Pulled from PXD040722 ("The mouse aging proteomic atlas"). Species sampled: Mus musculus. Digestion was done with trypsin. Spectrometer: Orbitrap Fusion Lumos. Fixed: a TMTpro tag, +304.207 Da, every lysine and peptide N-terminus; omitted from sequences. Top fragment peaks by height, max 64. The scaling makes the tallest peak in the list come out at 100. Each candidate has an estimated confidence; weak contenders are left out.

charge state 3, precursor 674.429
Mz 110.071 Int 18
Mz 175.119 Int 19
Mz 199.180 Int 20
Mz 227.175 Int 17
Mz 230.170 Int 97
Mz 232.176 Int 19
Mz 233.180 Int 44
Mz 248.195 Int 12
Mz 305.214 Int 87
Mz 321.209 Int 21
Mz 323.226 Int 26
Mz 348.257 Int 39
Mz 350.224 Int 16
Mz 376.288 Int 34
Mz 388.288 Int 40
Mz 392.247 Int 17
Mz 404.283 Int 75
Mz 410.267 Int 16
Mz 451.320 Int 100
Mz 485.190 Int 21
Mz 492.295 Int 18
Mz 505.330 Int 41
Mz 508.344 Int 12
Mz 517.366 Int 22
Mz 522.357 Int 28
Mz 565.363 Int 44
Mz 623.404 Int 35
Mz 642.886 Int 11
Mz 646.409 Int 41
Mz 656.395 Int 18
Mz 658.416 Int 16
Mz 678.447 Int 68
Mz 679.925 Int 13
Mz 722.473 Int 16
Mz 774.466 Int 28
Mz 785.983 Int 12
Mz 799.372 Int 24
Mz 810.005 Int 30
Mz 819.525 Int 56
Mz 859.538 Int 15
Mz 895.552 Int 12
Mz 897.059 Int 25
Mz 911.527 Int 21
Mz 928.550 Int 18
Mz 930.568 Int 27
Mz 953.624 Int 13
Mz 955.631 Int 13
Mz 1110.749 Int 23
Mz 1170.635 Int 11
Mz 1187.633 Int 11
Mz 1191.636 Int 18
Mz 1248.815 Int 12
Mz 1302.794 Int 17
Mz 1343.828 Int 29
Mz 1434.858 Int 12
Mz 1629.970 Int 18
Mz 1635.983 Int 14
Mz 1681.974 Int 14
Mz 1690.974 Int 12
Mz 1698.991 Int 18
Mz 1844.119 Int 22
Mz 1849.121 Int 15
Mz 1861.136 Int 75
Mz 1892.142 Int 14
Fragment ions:
110.071: imm(H)
305.214: tag ion
376.288: a1
404.283: b1
451.320: y1
517.366: b2
565.363: y2
646.409: b3
678.447: y3
679.925: y6-17(2+)
774.466: b4
785.983: b8(2+)
911.527: b5
1110.749: y4
1343.828: b6
Plausible peptides:
1. VLEQHKLNK (99%)
Modified residues: only the fixed ones
Backbone bonds with an ion: 8 of 8
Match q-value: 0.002
From protein: Moesin (Msn, P26041)
Observed mass: 2020.265 Da